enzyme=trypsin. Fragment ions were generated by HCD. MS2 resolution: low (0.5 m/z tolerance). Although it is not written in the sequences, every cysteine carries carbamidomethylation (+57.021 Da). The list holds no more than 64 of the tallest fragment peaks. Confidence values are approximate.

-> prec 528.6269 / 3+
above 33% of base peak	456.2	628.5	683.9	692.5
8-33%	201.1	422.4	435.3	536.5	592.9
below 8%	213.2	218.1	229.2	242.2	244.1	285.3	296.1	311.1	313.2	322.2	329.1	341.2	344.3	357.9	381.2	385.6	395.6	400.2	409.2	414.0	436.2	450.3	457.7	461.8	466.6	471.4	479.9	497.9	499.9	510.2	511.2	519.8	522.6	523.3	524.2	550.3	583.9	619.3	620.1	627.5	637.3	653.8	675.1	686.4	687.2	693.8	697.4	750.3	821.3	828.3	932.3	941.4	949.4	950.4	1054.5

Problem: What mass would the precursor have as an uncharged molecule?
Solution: Using (m/z − 1.00728) × 3, the mass is 1582.859 Da.

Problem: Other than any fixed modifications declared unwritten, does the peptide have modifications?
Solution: No, nothing to report.

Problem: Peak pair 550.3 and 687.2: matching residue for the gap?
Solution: The observed gap, 136.9, agrees with the residue mass of histidine (H), 137.1.

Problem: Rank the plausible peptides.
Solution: {"SIQAIIDRHDIFR": 0.99}

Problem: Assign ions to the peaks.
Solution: 435.3 y3 +IFR | 550.3 y4 +D | 687.2 y5 +H | 422.4 y6²⁺ +R | 479.9 y7²⁺ +D | 536.5 y8²⁺ +I | 592.9 y9²⁺ +I | 628.5 y10²⁺ +A | 692.5 y11²⁺ +Q | 201.1 b2 +SI | 329.1 b3 +Q | 400.2 b4 +A | 941.4 y7-NH3 | 522.6 prec-H2O³⁺ | 436.2 y3+i

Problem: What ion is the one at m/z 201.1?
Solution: The peak at m/z 201.1 is b2: the first 2 residues (SI), charge 1+.

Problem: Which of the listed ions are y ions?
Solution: y3, y4, y5, y6, y7, y8, y9, y10 and y11.